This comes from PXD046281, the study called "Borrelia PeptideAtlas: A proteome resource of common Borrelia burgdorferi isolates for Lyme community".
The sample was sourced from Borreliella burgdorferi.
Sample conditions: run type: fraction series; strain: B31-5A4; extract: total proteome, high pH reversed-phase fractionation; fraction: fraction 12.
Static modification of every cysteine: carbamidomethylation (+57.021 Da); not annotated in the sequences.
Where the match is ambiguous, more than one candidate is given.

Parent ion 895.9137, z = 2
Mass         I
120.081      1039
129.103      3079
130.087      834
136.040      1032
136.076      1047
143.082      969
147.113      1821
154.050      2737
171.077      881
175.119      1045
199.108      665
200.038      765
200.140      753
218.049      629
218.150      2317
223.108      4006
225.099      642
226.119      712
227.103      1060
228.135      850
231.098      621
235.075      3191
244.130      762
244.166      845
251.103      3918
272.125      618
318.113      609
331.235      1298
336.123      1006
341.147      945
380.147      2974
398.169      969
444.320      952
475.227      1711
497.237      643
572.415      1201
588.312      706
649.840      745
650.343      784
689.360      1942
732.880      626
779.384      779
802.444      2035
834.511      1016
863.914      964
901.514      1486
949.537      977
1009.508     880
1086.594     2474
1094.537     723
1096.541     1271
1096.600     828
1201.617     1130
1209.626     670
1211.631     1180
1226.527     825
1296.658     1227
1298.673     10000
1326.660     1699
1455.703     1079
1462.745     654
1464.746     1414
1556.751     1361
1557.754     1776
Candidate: SM(ox)TEDDFDFDKLLAK
Chance of being right: 99%
Next best: none
PTMs: oxidation on M2
Chemical formula: C78H119N17O29S
Monoisotopic mass: 1789.8080 Da
Error: +2.7 ppm
Bond coverage: 12 of 14
Marked peaks:
  147.113 y1+ +K
  218.150 y2+ +A
  331.235 y3+ +L
  444.320 y4+ +L
  572.415 y5+ +K
  834.511 y7+ +FD
  949.537 y8+ +D
  1096.600 y9+ +F
  1211.631 y10+ +D
  1326.660 y11+ +D
  1455.703 y12+ +E
  1556.751 y13+ +T
  235.075 b2+ +SM(ox)
  336.123 b3+ +T
  129.103 y1-H2O+
  130.087 y1-NH3+
  200.140 y2-H2O+
  171.077 b2-CH4SO+
  272.125 b3-CH4SO+
  318.113 b3-H2O+
  863.914 precursor-CH4SO++
  120.081 F immonium
  1557.754 y13+ isotope